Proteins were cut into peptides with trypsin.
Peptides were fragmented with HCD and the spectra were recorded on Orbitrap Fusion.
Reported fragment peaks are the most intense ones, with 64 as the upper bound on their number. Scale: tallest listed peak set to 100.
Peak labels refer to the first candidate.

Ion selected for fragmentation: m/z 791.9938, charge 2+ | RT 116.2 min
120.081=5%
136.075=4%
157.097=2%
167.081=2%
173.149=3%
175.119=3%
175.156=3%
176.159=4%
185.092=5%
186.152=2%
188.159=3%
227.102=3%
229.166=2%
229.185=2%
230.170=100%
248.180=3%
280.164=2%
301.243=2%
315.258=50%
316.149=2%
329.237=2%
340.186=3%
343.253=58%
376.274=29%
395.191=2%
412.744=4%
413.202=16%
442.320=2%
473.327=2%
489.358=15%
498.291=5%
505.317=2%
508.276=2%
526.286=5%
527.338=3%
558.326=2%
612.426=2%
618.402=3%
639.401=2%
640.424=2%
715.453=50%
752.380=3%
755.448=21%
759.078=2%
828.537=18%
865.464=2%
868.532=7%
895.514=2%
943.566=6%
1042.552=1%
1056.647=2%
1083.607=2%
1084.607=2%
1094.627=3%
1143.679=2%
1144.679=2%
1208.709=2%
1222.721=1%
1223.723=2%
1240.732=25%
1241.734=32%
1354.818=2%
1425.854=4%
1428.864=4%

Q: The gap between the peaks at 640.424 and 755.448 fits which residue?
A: The gap comes to 115.024. The residue that fits is aspartate (D), residue mass 115.027.

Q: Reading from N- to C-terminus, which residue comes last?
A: Lysine, K.

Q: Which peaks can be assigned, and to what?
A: y(1) +K[TMT6plex] = 376.274 | y(2) +I = 489.358 | y(3) +E = 618.402 | y(4) +P = 715.453 | y(5) +L = 828.537 | y(6) +D = 943.566 | y(7) +L = 1056.647 | y(8) +S = 1143.679 | y(9) +P = 1240.732 | b(1) +[TMT6plex]-I = 343.253 | b(3) +PS = 527.338 | b(4) +L = 640.424 | b(5) +D = 755.448 | b(6) +L = 868.532 | b(8) +PE = 1094.627 | y(9)-H2O = 1222.721 | a(1) = 315.258 | a(4) = 612.426 | PS-CO internal = 157.097 | PS-H2O internal = 167.081 | PS internal = 185.092 | PE internal = 227.102 | SLD internal = 316.149 | LPE internal = 340.186 | PSLD internal = 413.202 | PSLDL internal = 526.286 | cleaved tag = 230.170 | y(8) isotope = 1144.679 | y(9) isotope = 1241.734

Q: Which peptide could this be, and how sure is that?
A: [TMT6plex]-IPSLDLPEIK[TMT6plex]
Certainty: near certain